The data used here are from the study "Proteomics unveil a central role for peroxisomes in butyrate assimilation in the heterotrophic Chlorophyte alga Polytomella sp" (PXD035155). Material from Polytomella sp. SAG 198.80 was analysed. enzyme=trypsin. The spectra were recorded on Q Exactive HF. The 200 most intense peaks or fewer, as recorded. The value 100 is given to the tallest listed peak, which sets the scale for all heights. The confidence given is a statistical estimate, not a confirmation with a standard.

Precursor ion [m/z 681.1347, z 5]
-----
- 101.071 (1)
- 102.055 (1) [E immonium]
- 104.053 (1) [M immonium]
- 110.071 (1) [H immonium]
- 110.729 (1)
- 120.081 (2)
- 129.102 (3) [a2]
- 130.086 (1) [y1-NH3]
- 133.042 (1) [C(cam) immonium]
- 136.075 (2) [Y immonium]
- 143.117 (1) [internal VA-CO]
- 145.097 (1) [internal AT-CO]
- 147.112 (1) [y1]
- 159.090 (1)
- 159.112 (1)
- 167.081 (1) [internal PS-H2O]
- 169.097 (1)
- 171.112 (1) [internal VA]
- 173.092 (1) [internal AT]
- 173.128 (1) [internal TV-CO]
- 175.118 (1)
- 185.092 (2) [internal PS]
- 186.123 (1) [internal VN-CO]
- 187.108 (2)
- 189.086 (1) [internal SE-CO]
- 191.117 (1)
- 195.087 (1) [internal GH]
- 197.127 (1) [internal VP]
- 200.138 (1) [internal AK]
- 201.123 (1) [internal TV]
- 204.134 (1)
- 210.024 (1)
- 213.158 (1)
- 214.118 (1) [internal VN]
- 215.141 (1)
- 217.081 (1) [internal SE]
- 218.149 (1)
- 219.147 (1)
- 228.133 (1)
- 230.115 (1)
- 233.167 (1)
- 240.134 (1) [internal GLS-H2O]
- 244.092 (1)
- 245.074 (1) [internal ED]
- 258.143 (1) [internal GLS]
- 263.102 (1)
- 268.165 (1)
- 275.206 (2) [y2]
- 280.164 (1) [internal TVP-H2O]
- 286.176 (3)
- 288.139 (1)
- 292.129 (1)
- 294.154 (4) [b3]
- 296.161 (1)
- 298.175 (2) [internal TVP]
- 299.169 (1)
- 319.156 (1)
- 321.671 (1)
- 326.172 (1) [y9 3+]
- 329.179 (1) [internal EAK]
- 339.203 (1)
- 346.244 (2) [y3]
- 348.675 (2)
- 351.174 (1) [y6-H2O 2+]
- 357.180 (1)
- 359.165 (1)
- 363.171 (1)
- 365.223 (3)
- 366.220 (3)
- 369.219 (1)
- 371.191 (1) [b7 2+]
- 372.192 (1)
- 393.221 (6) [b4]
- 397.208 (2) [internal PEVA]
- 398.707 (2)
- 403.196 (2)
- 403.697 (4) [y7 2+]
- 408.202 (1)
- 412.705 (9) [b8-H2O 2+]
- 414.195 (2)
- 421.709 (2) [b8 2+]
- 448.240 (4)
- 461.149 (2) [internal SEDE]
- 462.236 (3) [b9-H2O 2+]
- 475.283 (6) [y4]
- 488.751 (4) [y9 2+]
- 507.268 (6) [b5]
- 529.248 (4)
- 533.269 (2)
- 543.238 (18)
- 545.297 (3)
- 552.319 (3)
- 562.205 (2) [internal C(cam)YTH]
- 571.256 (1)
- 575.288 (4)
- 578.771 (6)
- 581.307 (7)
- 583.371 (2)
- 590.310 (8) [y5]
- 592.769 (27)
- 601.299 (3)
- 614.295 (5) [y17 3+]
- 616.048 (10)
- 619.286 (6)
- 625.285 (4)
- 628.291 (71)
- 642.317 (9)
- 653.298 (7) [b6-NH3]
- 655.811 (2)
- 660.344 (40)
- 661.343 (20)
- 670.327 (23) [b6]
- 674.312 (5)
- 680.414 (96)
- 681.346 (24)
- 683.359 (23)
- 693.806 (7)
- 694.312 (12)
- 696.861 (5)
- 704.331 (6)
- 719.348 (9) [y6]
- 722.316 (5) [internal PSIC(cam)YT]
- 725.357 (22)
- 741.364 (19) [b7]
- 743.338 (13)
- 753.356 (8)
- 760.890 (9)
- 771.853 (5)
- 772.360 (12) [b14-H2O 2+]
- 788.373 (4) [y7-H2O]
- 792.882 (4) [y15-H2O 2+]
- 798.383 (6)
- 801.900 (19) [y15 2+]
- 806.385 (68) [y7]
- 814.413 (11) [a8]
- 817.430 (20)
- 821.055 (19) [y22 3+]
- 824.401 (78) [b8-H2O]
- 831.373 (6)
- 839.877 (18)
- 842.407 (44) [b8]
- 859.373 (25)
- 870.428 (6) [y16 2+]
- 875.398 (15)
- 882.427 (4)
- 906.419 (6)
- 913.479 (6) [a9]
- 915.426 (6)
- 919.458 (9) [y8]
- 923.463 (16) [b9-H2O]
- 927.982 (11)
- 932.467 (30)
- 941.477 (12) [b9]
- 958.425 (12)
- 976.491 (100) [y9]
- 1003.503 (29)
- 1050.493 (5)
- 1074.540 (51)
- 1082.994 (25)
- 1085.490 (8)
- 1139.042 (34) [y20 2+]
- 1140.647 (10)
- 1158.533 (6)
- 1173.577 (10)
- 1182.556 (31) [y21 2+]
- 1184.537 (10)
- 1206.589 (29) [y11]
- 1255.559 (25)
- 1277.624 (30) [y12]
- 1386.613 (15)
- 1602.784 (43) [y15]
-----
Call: VGHVNYATVPSIC(cam)YTHPEVAMVGLSEDEAKK (99%)
Chemical formula: C149H233N39O48S2
Calculated monoisotopic mass: 3400.6432 Da
Precursor error: -1.8 ppm
Explained intensity: 46%
Backbone bonds with an ion: 23 of 30
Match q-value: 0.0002
Source protein: Dihydrolipoyl dehydrogenase (PPAR00522_LOCUS5763, A0A6U0UY25)
Protein positions: 376-406